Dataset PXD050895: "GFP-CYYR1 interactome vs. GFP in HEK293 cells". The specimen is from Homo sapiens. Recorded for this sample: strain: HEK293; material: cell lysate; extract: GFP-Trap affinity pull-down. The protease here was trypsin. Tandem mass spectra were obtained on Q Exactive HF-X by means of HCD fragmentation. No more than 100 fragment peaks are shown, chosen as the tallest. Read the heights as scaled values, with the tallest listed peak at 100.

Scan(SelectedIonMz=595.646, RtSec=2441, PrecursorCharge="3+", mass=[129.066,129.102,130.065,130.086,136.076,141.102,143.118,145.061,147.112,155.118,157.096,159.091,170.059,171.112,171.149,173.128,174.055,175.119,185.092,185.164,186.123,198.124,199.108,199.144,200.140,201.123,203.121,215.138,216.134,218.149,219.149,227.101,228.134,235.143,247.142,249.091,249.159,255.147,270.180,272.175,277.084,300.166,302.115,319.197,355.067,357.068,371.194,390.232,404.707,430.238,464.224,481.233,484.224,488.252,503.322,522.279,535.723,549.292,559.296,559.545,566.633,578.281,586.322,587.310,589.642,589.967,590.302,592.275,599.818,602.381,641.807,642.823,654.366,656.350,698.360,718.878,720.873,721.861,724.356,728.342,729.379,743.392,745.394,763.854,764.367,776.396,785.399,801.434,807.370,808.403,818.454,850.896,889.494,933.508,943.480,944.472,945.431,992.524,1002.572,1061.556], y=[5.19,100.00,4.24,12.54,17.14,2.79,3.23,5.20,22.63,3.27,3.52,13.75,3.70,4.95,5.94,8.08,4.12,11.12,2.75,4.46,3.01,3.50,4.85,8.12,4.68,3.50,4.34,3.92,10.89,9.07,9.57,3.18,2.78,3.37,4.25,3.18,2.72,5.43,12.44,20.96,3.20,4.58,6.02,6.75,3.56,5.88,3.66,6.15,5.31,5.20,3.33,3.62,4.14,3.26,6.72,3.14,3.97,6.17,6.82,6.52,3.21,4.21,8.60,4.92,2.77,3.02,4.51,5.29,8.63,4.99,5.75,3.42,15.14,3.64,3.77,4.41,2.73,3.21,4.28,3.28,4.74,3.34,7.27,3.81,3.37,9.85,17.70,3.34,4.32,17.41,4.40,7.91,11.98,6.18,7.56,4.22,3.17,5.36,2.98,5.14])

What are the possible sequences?
SKEELHQDCLVLATAK 0.99

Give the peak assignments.
y_1 +K at 147.112 | y_2 +A at 218.149 | y_3 +T at 319.197 | y_4 +A at 390.232 | y_5 +L at 503.322 | y_6 +V at 602.381 | y_9 +DCL at 933.508 | y_10 +Q at 1061.556 | y_11^2 +H at 599.818 | y_12^2 +L at 656.350 | y_13^2 +E at 720.873 | y_14^2 +E at 785.399 | y_15^3 +K at 566.633 | b_2 +SK at 216.134 | b_5 +EEL at 587.310 | b_6 +H at 724.356 | b_8^2 +QD at 484.224 | b_9^2 +C at 535.723 | b_10^2 +L at 592.275 | b_11^2 +V at 641.807 | b_12^2 +L at 698.360 | y_1-18 at 129.102 | y_1-17 at 130.086 | y_2-18 at 200.140 | y_2-17 at 201.123 | y_10-18^2 at 522.279 | y_14-18^2 at 776.396 | b_2-18 at 198.124 | b_2-17 at 199.108 | parent-18^3 at 589.642 | parent-17^3 at 589.967 | parent-17^3 iso1 at 590.302